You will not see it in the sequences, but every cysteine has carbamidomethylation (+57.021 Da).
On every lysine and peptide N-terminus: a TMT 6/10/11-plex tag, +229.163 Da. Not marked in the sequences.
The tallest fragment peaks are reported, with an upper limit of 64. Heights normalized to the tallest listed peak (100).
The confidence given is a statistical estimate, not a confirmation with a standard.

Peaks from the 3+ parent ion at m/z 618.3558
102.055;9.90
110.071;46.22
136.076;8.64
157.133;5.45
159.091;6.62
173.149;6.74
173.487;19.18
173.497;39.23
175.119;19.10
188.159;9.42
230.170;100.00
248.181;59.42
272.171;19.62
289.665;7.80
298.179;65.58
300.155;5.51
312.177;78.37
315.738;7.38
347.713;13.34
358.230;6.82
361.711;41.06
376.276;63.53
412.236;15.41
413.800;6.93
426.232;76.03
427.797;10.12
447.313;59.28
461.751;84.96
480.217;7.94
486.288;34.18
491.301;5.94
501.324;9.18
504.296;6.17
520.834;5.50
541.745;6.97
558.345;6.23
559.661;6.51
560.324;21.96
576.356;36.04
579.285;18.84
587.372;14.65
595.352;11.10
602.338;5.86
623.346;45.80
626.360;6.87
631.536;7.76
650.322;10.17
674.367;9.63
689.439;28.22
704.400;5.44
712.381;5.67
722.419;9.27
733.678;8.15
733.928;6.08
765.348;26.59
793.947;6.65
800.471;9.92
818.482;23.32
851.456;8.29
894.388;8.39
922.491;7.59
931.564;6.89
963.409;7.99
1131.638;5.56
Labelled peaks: 376.276 = y1 | 447.313 = y2 | 576.356 = y3 | 689.439 = y4 | 818.482 = y5 | 931.564 = y6 | 1131.638 = y8 | 358.230 = b1 | 486.288 = b2 | 623.346 = b3 | 312.177 = b3^2+ | 722.419 = b4 | 361.711 = b4^2+ | 851.456 = b5 | 426.232 = b5^2+ | 922.491 = b6 | 461.751 = b6^2+ | 558.345 = y3-18 | 800.471 = y5-18 | 704.400 = b4-18 | 595.352 = a3 | 300.155 = internal-VEA | 102.055 = imm E | 110.071 = imm H | 230.170 = whole tag
Candidate: QQHVEAIELEAK (very high)
Monoisotopic mass: 1852.0460 Da | Backbone bonds with an ion: 11 of 11 | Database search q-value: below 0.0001 | Neutral mass: 1852.046 Da

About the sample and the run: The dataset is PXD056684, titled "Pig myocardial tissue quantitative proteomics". The origin of the sample is Sus scrofa domesticus. Sample details: strain: Large White; material: myocardial tissue. Cleaved with trypsin. Instrument: Orbitrap Fusion, HCD.